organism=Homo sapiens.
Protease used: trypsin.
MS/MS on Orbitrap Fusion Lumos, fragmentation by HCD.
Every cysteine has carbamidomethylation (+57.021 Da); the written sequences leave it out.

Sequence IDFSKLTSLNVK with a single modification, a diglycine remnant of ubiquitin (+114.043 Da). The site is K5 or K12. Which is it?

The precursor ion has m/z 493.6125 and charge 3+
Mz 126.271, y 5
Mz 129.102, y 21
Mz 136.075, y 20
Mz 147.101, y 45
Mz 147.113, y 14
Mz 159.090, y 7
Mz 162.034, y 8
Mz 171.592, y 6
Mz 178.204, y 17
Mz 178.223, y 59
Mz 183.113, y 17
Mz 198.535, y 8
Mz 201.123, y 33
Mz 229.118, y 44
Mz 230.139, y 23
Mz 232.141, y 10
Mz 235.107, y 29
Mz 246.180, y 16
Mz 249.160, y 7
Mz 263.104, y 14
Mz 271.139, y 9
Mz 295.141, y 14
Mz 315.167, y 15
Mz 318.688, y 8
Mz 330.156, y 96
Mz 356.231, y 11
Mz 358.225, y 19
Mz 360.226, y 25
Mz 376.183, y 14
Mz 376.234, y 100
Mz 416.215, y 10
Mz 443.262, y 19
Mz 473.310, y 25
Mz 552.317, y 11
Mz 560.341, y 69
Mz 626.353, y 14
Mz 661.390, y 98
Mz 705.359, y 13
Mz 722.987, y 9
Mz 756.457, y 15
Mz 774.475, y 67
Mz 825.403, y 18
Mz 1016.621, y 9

K5 bears the modification, and the peptide is IDFSK(+114.04)LTSLNVK. It is K5, and not K12, that fits y_5 at 560.341, y_6 at 661.390 and y_7 at 774.475.

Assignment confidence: secure, 99%
Marked peaks: y_1 147.11, y_2 246.18, y_3 360.23, y_4 473.31, y_5 560.34, y_6 661.39, y_7 774.48, y_8 1016.62, y_9++ 552.32, b_2 229.12, b_3 376.18, b_5 705.36, y_1-H2O 129.10, y_7-H2O 756.46, a_2 201.12, int. FS 235.11, int. DF 263.10, int. SLN 315.17, int. K(+114.04)L 356.23, int. TSLN 416.22, int. SK(+114.04)L 443.26